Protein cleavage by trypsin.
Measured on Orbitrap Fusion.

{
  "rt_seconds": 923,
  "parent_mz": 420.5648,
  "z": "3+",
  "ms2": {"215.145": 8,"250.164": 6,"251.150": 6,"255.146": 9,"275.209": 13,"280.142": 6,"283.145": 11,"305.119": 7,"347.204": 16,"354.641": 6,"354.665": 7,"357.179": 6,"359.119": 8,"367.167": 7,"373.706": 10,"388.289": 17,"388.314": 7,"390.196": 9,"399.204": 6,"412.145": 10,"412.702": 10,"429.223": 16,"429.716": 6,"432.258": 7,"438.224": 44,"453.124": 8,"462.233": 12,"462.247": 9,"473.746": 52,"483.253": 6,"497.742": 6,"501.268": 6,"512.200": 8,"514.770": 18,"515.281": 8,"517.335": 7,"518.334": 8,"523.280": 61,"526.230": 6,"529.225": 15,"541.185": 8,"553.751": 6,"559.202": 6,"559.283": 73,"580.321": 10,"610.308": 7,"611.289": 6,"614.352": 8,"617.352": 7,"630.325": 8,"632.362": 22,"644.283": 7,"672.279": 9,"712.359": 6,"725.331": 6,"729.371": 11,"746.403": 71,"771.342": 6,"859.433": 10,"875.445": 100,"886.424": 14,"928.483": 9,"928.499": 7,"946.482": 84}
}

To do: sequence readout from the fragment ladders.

The neutral mass is 1258.673 Da for the 3+ precursor at m/z 420.5648.

y ions in order from the C-terminus, measured from water plus a proton (19.018):
y2 275.209: +256.191 = maybe K + K
y3 388.289: +113.080 = L/I
y4 517.335: +129.046 = E
y5 632.362: +115.027 = D
y6 746.403: +114.041 = N
y7 875.445: +129.042 = E
y8 946.482: +71.037 = A
Intact peptide (MH+) less the final y ion: 313.20 = an open gap

The steps fix [313.20]AENDEL[256.191], where a mass stands for residues that they leave open. Read L as L or I.

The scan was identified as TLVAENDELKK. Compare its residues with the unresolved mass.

313.20 Da is TLV, whose residues add up to 313.200.
256.191 Da is KK, whose residues add up to 256.190.
Calculated mass 1258.677 Da; observed 1258.673 Da.

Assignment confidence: almost certain, 99%
Peaks accounted for:
- y_4-H2O++, 250.164
- y_2+, 275.209
- int. END, 359.119
- y_6++, 373.706
- y_3+, 388.289
- y_7-H2O++, 429.223
- y_7-NH3++, 429.716
- y_7++, 438.224
- y_8++, 473.746
- y_9-NH3++, 514.770
- y_4+, 517.335
- y_9++, 523.280
- y_5-H2O+, 614.352
- y_5+, 632.362
- y_6-NH3+, 729.371
- y_6+, 746.403
- y_7+, 875.445
- y_8-H2O+, 928.483
- y_8+, 946.482